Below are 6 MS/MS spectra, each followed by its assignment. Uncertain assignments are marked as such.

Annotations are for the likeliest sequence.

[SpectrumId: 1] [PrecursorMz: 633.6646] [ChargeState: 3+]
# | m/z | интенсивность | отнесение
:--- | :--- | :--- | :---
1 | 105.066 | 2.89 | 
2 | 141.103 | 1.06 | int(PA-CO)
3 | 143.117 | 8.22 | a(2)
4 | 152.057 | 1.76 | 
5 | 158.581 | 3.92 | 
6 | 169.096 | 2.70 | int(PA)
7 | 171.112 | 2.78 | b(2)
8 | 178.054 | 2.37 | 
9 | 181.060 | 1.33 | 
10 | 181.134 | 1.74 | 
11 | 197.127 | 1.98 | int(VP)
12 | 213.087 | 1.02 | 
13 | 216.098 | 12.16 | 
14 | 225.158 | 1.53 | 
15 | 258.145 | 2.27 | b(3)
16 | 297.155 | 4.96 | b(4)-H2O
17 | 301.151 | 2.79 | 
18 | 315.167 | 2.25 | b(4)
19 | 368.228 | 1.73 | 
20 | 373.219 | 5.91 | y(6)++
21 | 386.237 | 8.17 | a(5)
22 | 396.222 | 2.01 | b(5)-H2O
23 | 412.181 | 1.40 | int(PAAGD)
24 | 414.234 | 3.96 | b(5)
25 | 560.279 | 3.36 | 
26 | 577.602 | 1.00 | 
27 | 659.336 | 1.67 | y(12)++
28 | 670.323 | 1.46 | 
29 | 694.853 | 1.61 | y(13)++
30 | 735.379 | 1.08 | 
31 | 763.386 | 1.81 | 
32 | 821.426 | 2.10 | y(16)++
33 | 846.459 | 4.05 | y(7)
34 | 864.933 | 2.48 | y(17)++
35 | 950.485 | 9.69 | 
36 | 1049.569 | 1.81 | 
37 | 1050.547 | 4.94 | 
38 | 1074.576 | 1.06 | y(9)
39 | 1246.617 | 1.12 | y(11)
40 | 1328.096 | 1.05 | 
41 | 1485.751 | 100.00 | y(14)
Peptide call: GLSGVPAAGDEVTVVRDEK - firm
Mods: none
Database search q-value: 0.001
Cleavage: one end was not made by the enzyme

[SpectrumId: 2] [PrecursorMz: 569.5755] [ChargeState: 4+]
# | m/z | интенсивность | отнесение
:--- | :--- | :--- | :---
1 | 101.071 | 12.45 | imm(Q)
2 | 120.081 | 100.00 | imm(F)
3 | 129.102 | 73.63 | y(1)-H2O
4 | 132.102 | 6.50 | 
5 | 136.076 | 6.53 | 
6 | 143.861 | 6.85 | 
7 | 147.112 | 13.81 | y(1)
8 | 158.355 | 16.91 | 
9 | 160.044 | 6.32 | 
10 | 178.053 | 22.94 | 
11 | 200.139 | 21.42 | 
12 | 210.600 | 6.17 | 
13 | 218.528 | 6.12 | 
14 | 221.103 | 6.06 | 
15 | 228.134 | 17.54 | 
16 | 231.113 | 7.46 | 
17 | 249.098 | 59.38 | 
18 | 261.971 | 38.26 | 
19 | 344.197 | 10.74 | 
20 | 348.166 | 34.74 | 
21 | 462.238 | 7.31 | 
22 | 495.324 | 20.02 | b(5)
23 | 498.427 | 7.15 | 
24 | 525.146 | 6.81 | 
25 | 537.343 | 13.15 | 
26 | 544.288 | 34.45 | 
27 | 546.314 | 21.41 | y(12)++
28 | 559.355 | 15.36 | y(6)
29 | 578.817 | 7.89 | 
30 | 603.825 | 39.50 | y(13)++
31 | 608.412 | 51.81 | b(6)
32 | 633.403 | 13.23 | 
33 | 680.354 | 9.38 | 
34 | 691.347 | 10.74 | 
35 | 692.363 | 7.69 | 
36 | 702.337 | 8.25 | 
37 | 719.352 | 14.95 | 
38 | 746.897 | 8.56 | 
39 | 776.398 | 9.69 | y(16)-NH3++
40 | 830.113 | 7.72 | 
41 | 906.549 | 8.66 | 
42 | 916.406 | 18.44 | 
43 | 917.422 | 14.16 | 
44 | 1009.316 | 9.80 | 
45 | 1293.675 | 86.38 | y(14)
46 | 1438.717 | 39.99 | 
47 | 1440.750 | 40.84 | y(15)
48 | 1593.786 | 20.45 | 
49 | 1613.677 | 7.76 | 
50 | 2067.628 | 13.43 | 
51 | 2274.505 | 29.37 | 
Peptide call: VKAPVIVQFSN[+0.9840]GGASFIAGKGVK - good
Mods: deamidation on N11
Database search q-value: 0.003

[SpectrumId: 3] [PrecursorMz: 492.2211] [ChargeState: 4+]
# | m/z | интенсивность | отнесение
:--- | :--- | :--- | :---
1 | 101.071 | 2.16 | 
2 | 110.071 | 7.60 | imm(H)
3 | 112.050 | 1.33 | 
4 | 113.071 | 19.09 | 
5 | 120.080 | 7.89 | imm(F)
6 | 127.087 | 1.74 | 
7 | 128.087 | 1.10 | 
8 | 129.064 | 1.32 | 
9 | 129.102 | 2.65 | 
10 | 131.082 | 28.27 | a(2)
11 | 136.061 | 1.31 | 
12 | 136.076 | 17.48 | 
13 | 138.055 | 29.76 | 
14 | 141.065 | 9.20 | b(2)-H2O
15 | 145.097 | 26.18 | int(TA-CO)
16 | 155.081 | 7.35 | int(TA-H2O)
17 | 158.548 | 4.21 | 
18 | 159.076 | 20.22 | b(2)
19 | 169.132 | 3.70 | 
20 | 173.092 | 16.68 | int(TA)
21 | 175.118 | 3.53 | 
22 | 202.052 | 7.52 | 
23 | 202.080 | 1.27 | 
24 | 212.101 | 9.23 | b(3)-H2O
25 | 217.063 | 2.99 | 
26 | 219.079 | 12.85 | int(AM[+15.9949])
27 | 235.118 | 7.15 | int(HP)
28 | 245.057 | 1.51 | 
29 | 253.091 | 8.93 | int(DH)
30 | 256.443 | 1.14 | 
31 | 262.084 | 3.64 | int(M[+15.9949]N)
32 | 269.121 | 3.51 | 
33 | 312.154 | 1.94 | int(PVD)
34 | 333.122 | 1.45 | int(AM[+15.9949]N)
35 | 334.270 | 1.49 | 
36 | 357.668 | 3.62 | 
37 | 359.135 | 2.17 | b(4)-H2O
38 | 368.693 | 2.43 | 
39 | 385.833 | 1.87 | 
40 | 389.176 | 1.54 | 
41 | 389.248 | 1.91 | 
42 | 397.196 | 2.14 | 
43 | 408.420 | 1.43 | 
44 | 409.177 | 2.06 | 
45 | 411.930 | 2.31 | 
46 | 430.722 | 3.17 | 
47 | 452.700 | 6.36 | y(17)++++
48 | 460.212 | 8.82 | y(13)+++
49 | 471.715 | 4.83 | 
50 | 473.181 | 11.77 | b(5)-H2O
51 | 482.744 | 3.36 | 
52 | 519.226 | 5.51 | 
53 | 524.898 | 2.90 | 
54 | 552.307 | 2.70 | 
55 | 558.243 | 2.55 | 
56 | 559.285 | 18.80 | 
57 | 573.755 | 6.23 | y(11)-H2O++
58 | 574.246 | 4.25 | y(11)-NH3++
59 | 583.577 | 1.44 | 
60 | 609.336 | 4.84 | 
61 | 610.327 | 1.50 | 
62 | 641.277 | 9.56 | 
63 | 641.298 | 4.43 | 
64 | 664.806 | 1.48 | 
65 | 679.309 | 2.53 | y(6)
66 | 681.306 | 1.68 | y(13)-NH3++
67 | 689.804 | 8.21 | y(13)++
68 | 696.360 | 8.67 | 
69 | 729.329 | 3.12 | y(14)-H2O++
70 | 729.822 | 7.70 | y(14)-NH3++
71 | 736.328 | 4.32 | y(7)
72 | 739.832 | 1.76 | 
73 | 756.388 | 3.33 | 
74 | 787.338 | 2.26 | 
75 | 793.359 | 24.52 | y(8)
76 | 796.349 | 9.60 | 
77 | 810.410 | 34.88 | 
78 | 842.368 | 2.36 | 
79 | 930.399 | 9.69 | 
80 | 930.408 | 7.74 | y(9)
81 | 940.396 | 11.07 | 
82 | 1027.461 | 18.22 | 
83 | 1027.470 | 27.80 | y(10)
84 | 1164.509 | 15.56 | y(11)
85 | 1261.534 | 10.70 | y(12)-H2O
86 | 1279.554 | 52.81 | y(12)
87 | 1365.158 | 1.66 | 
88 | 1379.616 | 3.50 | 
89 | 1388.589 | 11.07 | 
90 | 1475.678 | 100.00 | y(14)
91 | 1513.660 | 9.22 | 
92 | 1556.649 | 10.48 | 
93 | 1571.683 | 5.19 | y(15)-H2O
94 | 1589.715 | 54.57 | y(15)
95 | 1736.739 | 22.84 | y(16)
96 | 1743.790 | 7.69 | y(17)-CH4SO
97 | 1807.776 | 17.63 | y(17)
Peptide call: GTAM[+15.9949]NPVDHPHGGGEGRNF - firm
Mods: oxidation on M4
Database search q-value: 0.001
Cleavage: one end was not made by the enzyme

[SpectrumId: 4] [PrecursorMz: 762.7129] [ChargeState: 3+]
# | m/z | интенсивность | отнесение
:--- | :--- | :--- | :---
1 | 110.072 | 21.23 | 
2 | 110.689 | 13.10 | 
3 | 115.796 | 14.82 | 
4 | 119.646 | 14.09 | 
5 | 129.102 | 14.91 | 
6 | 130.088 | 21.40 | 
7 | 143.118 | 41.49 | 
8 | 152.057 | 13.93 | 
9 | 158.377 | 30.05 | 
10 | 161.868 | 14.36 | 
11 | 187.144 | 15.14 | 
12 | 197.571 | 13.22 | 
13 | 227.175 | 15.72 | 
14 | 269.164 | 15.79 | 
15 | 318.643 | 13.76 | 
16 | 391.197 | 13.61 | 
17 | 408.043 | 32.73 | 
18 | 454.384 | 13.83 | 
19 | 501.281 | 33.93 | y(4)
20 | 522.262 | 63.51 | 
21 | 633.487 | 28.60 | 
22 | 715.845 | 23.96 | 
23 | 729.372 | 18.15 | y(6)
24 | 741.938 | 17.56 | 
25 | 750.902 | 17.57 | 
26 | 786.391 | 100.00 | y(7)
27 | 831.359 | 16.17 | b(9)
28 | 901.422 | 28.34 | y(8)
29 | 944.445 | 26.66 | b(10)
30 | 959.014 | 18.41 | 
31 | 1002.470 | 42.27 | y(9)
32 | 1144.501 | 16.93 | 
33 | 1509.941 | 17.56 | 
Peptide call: GAAQM[+15.9949]DGAILVVAATDGPMPQTR - good
Mods: oxidation on M5
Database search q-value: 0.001
Cleavage: one end was not made by the enzyme

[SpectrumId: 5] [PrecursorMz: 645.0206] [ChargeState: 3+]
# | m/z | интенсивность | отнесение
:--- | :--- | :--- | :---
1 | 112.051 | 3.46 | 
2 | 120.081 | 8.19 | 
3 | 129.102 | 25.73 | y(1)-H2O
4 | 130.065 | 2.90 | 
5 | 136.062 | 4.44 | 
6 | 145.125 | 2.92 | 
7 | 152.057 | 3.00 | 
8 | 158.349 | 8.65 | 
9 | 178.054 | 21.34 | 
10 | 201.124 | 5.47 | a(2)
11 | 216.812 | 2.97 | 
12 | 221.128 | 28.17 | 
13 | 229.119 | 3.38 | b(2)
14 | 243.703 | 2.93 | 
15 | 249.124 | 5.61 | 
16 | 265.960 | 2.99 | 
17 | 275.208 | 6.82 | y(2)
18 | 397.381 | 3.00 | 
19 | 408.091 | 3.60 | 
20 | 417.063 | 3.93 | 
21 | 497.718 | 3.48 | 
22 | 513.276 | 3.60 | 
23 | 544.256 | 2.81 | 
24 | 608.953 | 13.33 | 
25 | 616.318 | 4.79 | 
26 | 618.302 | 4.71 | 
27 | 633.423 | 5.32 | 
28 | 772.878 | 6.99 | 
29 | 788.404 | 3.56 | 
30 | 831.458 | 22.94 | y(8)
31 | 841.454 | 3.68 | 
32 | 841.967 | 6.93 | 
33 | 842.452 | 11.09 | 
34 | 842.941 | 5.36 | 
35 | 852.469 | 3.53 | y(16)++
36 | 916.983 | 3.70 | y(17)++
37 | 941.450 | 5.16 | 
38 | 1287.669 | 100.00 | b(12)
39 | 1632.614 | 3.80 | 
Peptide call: VEKITLNM[+15.9949]GVGEAIADKK picked at isotope +1 - fair

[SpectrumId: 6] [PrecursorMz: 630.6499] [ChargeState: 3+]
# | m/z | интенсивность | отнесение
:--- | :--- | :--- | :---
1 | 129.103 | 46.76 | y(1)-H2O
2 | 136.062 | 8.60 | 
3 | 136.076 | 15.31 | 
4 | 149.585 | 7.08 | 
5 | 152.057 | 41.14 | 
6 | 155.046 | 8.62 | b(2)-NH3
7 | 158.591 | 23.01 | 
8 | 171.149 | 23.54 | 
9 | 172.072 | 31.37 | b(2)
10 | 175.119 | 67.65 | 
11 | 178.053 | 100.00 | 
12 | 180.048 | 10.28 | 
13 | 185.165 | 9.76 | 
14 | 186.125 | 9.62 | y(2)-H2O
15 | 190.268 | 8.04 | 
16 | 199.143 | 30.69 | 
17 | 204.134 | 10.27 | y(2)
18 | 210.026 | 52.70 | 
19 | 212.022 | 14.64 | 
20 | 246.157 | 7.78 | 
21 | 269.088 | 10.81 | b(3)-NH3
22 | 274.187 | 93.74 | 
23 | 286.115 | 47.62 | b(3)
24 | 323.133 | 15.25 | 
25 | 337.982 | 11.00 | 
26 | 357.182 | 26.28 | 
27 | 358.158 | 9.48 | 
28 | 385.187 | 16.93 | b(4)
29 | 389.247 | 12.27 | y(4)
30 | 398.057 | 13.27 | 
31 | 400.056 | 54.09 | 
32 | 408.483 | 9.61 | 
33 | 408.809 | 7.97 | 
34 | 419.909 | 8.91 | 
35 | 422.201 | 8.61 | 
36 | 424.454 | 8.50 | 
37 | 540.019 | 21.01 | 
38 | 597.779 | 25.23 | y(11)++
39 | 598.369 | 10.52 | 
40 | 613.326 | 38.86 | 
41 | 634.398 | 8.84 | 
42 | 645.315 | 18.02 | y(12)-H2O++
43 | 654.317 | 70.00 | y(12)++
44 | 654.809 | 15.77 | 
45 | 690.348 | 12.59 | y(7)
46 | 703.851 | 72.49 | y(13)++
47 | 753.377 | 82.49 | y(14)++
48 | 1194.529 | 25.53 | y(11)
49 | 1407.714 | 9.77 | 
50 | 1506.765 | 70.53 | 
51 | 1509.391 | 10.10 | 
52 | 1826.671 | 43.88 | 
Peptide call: GNNVVVLGTQW[+31.9898]GDEGKGK - good
Mods: dioxidation on W11
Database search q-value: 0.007

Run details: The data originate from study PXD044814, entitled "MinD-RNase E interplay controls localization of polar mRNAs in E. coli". Sample organism: Escherichia coli. Proteins were cut into peptides with trypsin. The spectra were recorded on Q Exactive Plus. Note that fragments of known charge are reported as if singly charged.